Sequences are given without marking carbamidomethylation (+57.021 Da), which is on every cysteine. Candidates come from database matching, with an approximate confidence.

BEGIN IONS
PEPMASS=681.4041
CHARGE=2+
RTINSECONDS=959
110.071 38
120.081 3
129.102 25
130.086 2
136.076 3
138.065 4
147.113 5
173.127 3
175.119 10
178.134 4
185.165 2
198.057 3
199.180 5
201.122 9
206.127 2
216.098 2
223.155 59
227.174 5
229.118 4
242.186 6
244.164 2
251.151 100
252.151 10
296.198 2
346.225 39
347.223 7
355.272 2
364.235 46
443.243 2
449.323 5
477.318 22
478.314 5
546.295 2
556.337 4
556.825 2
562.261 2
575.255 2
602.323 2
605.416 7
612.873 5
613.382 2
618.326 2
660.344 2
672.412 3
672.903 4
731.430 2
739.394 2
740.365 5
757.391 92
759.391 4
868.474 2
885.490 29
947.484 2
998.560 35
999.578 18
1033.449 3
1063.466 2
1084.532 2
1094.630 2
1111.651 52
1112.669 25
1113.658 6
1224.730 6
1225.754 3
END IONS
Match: HLILKPNGSNLR (high, 99%)
PTMs: none; Elemental formula: C60H104N20O16; Cleavages seen: 8 of 11; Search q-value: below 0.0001; Measured neutral mass: 1360.794 Da
Identified fragments:
175.119  y1
546.295  y5
660.344  y6
757.391  y7
885.490  y8
443.243  y8++
998.560  y9
1111.651  y10
556.337  y10++
1224.730  y11
612.873  y11++
251.151  b2
364.235  b3
477.318  b4
605.416  b5
739.394  y7-H2O
740.365  y7-NH3
868.474  y8-NH3
1094.630  y10-NH3
346.225  b3-H2O
223.155  a2
449.323  a4
672.412  precursor-H2O++
672.903  precursor-NH3++
199.180  internal LI-CO
227.174  internal LI
242.186  internal LK
355.272  internal ILK
110.071  imm H

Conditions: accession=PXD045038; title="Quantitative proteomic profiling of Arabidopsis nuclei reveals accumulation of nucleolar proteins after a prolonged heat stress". The material is from Arabidopsis thaliana. Enzymatic digestion was performed using trypsin. Mass spectrometer: Q Exactive Plus.